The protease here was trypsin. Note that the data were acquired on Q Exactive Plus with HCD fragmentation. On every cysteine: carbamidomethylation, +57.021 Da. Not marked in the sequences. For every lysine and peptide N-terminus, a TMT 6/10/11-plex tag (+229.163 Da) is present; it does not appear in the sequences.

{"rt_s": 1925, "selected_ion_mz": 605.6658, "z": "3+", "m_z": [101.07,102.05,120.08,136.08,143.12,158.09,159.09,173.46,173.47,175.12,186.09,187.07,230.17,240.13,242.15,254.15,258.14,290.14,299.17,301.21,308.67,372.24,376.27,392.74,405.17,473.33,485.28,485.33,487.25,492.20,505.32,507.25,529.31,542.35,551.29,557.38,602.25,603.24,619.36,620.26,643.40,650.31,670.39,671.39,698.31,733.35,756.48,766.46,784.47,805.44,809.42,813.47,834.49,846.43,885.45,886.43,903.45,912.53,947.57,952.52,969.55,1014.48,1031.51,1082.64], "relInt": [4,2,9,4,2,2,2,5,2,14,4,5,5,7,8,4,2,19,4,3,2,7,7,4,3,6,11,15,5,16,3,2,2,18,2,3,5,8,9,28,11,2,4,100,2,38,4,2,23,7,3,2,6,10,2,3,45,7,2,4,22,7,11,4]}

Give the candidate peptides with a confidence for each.
AALGELQGLLQSDDR
Match confidence: 99%
Competing matches: none in contention

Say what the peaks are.
101.07 (imm(Q)) | 102.05 (imm(E)) | 158.09 (y1-NH3) | 175.12 (y1) | 186.09 (internal QG) | 187.07 (internal GE) | 230.17 (whole tag) | 242.15 (internal LQ) | 290.14 (y2) | 299.17 (internal LQG) | 301.21 (b1) | 372.24 (b2) | 405.17 (y3) | 485.33 (b3) | 492.20 (y4) | 507.25 (y9-H2O++) | 542.35 (b4) | 602.25 (y5-H2O) | 603.24 (y5-NH3) | 620.26 (y5) | 643.40 (a5) | 671.39 (b5) | 733.35 (y6) | 756.48 (a6) | 766.46 (b6-H2O) | 784.47 (b6) | 846.43 (y7) | 885.45 (y8-H2O) | 886.43 (y8-NH3) | 903.45 (y8) | 912.53 (b7) | 952.52 (b8-NH3) | 969.55 (b8) | 1014.48 (y9-NH3) | 1031.51 (y9) | 1082.64 (b9)

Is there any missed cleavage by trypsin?
No site was missed.

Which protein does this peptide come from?
Putative peptide chain release factor (CTHT_0061750, G0SFE4, Chaetomium thermophilum), residues 79 to 93.

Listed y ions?
y1, y2, y3, y4, y5, y6, y7, y8 and y9.